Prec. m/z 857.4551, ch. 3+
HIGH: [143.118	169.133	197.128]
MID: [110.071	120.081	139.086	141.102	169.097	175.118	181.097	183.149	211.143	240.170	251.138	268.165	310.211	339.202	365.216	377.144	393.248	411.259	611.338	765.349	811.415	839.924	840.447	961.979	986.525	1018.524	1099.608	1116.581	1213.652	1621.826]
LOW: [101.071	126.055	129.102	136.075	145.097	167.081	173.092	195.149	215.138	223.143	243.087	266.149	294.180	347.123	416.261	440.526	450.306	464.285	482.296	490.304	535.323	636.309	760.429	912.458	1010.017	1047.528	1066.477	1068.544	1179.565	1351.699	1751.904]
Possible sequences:
- [Carbamidomethyl]-LPAPVLTAEPSSHNLEPGSTVQLR	long shot
Observed mass: 2569.343 Da
Fragment assignments: 175.118 y1, 416.261 y3, 760.429 y7, 986.525 y9, 1099.608 y10, 1213.652 y11, 1621.826 y15, 811.415 y15^2, 961.979 y18^2, 1018.524 y19^2, 1116.581 y21^2, 268.165 b2, 339.202 b3, 535.323 b5, 1010.017 y19-17^2, 143.118 a1, 240.170 a2, 141.102 PA-28 internal, 145.097 TA-28 internal, 169.097 PA internal, 169.133 PV-28 internal, 173.092 TA internal, 197.128 PV internal, 215.138 LT internal, 266.149 PAP internal, 310.211 PVL internal, 365.216 PAPV internal, 411.259 PVLT internal, 482.296 PVLTA internal, 611.338 PVLTAE internal, 636.309 PSSHNL internal, 101.071 Imm-Q, 110.071 Imm-H

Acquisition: Derived from Rattus norvegicus. Experimental condition: method: nanoLC-MS/MS, data-dependent acquisition, label-free. The proteins were cleaved with trypsin.